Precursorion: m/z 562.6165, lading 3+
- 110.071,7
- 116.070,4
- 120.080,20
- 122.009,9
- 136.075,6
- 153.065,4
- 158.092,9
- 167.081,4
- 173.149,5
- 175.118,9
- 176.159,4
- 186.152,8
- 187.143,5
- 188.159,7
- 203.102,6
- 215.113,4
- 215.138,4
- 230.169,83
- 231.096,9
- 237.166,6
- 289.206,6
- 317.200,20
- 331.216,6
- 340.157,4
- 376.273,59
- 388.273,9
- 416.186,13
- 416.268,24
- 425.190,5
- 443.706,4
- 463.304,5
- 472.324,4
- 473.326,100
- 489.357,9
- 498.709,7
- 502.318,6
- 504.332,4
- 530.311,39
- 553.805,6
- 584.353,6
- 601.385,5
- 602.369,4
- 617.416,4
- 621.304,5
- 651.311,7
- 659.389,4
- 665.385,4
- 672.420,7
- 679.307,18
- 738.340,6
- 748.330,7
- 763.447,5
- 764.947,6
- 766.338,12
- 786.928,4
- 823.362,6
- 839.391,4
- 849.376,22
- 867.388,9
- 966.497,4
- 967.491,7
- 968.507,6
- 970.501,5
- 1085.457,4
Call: (tmt)-SVNC(mmts)STM(ox)AQPK(tmt) 99%
Formula: C63[13C]8H122N16[15N]2O22S3; Precursor error: -4.5 ppm; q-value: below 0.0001; Protein match: Septin-7 (Septin7, Q9WVC0); Protein positions: 14-24; Measured neutral mass: 1684.828 Da
Fragment annotation:
- 110.071,7 (none)
- 116.070,4 (none)
- 120.080,20 (none)
- 122.009,9 (none)
- 136.075,6 (none)
- 153.065,4 (none)
- 158.092,9 (none)
- 167.081,4 (none)
- 173.149,5 (none)
- 175.118,9 (none)
- 176.159,4 (none)
- 186.152,8 (none)
- 187.143,5 (none)
- 188.159,7 (none)
- 203.102,6 (none)
- 215.113,4 (none)
- 215.138,4 (none)
- 230.169,83 (whole tag)
- 231.096,9 (none)
- 237.166,6 (y2²⁺)
- 289.206,6 (a1)
- 317.200,20 (b1)
- 331.216,6 (none)
- 340.157,4 (none)
- 376.273,59 (y1)
- 388.273,9 (a2)
- 416.186,13 (none)
- 416.268,24 (b2)
- 425.190,5 (none)
- 443.706,4 (none)
- 463.304,5 (none)
- 472.324,4 (none)
- 473.326,100 (y2)
- 489.357,9 (none)
- 498.709,7 (none)
- 502.318,6 (a3)
- 504.332,4 (none)
- 530.311,39 (b3)
- 553.805,6 (none)
- 584.353,6 (y3-NH3)
- 601.385,5 (y3)
- 602.369,4 (none)
- 617.416,4 (none)
- 621.304,5 (none)
- 651.311,7 (a4)
- 659.389,4 (none)
- 665.385,4 (none)
- 672.420,7 (y4)
- 679.307,18 (b4)
- 738.340,6 (a5)
- 748.330,7 (b5-H2O)
- 763.447,5 (none)
- 764.947,6 (none)
- 766.338,12 (b5)
- 786.928,4 (none)
- 823.362,6 (none)
- 839.391,4 (a6)
- 849.376,22 (b6-H2O)
- 867.388,9 (b6)
- 966.497,4 (none)
- 967.491,7 (none)
- 968.507,6 (none)
- 970.501,5 (none)
- 1085.457,4 (b8)

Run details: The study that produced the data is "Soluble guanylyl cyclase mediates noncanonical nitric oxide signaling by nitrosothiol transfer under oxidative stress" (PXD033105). Organisms in this study: Mus musculus and Rattus norvegicus. Digestion of the proteins employed trypsin. For these measurements the instrument was Q Exactive HF.